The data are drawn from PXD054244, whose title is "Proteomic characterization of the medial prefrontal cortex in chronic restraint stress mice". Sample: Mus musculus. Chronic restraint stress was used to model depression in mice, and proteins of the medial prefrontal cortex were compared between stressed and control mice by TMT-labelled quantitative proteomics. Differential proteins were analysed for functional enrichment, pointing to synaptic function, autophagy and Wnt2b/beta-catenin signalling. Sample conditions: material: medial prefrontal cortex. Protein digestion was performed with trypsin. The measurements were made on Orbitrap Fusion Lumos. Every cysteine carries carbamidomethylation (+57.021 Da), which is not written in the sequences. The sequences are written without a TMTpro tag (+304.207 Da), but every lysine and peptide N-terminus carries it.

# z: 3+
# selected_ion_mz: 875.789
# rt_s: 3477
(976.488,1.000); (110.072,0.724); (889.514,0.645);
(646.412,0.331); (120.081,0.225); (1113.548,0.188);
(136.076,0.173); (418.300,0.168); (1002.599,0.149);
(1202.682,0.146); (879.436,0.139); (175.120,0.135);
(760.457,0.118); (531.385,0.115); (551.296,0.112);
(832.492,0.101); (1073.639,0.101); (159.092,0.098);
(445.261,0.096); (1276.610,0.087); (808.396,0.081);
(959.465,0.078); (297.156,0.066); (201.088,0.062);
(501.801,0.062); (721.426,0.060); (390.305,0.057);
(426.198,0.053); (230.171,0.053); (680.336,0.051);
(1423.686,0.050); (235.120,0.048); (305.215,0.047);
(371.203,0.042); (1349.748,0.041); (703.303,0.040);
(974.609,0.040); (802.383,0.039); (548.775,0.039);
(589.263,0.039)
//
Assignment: LIDWGLAEFYHPAQEYNVR, secure
Modifications: only the fixed ones
Chemical formula: C117[13C]7H178N28[15N]2O33
Theoretical neutral mass: 2624.3348 Da
Bond coverage: 16 of 18
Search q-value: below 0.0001
Species: Mus musculus
Measured neutral mass: 2624.345 Da
Residues the ladder does not order: Y16-V18
Fragment assignments: 110.072 is immonium H, 120.081 is immonium F, 136.076 is immonium Y, 159.092 is immonium W, 175.120 is y1, 201.088 is int AE, 235.120 is int HP, 297.156 is int PAQ, 305.215 is intact tag, 371.203 is y3-NH3, 390.305 is a1, 418.300 is b1, 426.198 is int PAQE, 531.385 is b2, 551.296 is y4, 589.263 is int PAQEY, 646.412 is b3, 680.336 is y5, 703.303 is int PAQEYN, 808.396 is y6, 832.492 is b4, 879.436 is y7, 889.514 is b5, 959.465 is y8-NH3, 974.609 is a6, 976.488 is y8, 1002.599 is b6, 1073.639 is b7, 1113.548 is y9, 1202.682 is b8, 1276.610 is y10, 1349.748 is b9, 1423.686 is y11